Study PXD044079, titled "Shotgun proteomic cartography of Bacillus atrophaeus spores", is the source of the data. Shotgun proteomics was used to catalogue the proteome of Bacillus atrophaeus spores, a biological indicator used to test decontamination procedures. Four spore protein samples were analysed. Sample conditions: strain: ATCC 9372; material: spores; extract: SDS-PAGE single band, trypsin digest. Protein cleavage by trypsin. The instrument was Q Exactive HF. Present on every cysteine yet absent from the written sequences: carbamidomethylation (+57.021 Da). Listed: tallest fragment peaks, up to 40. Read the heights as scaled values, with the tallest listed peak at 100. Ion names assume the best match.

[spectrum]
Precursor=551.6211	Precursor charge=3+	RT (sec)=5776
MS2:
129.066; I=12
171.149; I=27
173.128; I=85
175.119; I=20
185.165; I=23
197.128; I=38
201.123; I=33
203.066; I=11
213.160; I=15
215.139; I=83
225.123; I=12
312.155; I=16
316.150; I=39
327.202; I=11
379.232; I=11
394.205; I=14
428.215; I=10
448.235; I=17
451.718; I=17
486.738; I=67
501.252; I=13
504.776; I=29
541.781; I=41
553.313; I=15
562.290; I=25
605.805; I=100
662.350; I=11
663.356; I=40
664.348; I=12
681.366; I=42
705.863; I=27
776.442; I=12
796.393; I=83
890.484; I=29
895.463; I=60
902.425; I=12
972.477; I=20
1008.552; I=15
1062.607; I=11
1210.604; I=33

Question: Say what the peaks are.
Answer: y1 (175.119), y4 (553.313), y5 (681.366), y6 (796.393), y7 (895.463), y7^2+ (448.235), y8 (1008.552), y8^2+ (504.776), y9^2+ (562.290), y10 (1210.604), y10^2+ (605.805), y11^2+ (662.350), y12^2+ (705.863), y5-H2O (663.356), b2-H2O (225.123), b3-H2O (312.155), a2 (215.139), int(IS-CO) (173.128), int(LV-CO) (185.165), int(IS) (201.123), int(SD) (203.066), int(LV) (213.160), int(ISD) (316.150)

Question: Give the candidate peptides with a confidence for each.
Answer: EISISDLVDQSYKR
Assignment confidence: near certain, 99%
Other candidates: none close